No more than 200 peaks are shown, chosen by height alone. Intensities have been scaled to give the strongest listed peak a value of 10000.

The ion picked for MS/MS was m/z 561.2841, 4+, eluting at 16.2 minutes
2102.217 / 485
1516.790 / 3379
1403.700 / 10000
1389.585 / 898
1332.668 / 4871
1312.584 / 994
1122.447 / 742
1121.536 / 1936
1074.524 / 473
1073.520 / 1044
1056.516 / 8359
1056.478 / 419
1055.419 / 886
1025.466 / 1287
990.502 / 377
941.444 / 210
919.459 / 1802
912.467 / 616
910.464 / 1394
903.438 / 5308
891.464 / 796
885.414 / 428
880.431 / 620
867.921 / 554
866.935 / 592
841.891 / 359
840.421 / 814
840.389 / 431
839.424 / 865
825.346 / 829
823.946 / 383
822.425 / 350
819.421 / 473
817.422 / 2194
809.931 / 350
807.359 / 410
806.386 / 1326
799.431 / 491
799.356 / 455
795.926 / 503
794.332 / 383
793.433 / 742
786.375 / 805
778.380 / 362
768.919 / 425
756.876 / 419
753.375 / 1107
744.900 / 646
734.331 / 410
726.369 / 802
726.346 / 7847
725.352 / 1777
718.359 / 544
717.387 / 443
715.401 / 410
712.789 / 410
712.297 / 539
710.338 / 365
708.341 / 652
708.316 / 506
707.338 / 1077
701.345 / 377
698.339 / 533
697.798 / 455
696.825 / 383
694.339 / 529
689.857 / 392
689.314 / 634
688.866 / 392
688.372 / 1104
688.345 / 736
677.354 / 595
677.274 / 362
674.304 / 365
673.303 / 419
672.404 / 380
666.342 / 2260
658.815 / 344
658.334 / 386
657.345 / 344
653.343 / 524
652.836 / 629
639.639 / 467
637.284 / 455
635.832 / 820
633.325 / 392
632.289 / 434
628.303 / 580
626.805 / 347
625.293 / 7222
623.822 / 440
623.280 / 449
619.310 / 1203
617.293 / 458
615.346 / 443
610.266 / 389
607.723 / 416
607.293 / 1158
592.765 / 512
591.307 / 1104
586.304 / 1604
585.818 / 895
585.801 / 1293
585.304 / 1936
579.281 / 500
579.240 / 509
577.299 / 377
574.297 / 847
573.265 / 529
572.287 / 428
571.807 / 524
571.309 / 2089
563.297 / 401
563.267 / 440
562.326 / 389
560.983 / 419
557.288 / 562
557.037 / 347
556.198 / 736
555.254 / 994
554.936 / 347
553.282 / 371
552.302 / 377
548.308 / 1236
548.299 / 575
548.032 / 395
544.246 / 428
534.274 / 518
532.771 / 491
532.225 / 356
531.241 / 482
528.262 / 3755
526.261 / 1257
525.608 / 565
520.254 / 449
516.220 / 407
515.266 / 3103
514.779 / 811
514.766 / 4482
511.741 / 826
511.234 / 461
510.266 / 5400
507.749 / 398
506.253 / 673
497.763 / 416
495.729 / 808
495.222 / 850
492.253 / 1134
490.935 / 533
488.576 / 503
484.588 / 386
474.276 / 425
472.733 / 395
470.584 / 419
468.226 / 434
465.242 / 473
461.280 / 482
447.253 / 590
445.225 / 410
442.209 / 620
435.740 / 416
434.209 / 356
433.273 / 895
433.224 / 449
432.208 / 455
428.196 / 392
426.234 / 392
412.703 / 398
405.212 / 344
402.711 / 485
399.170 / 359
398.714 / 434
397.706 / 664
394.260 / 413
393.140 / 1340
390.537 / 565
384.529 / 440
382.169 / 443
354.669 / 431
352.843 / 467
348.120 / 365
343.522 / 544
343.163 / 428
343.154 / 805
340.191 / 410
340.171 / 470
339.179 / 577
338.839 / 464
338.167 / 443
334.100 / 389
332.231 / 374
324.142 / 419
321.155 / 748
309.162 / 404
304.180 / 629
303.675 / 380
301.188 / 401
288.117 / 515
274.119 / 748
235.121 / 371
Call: [Carbamyl]-KRHEMPPHIYAITDTAYR (65%)
Neutral mass: 2241.107 Da
Fragment assignments:
m/z 235.12: internal PH
m/z 288.12: internal DTA
m/z 321.16: y2-NH3
m/z 352.84: b8+++
m/z 354.67: b5-NH3++
m/z 390.54: b9+++
m/z 447.25: b3-H2O
m/z 492.25: y4-H2O
m/z 510.27: y4
m/z 520.25: b8-NH3++
m/z 528.26: y9-H2O++
m/z 585.30: b9++
m/z 585.80: b9++ 13C
m/z 586.30: b9++ 13C2
m/z 625.29: y5
m/z 707.34: b5-H2O
m/z 708.32: b5-NH3
m/z 708.34: b5-H2O 13C
m/z 725.35: b5
m/z 726.35: y6
m/z 839.42: y7
m/z 840.42: y7 13C
m/z 866.94: b14++
m/z 880.43: y15-H2O++
m/z 891.46: a7
m/z 910.46: y8
m/z 919.46: b7
m/z 1056.52: b8
m/z 1073.52: y9
m/z 1074.52: y9 13C
m/z 1332.67: b10
m/z 1403.70: b11
m/z 1516.79: b12

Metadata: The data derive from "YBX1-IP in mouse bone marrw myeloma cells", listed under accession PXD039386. Organism of origin: Mus musculus. Proteins were digested with trypsin. Precursors were fragmented using CID; instrument: Q Exactive HF.